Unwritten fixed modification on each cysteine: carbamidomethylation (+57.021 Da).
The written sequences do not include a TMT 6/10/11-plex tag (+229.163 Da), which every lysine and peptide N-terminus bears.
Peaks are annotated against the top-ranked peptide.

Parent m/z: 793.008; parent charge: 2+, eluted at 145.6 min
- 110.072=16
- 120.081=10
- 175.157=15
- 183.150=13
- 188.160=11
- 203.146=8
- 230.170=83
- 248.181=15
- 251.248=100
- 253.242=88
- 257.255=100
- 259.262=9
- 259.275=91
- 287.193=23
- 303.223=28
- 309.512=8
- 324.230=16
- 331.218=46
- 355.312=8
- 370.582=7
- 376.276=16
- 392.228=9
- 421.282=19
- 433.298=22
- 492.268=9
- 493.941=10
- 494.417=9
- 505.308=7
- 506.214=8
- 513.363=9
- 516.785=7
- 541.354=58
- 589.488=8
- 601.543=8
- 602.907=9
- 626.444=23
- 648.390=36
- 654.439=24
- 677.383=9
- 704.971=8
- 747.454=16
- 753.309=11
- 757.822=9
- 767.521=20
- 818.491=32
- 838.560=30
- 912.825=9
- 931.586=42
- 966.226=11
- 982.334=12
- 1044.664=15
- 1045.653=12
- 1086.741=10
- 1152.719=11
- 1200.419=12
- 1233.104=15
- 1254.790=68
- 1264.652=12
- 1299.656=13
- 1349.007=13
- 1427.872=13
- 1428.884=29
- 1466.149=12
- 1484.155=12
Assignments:
  376.276 y1
  433.298 y2
  648.390 y4
  747.454 y5
  818.491 y6
  931.586 y7
  1044.664 y8
  1254.790 y10
  331.218 b1
  541.354 b3
  654.439 b4
  767.521 b5
  838.560 b6
  1152.719 b9
  303.223 a1
  513.363 a3
  626.444 a4
  324.230 int. PLI
  230.170 tag ion
Sequence: TPLILAVSQGK (0.99)
PTMs: only the fixed ones; Elemental formula: C67[13C]8H131N15[15N]2O19; Matched intensity: 41%; Cleavages seen: 8 of 10; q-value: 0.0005; Residues the ladder does not order: P2-L3, S8-Q9

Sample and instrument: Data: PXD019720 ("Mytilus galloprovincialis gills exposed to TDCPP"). Sample organism: Mytilus galloprovincialis. Digestion enzyme: trypsin. Acquired on LTQ Orbitrap Elite.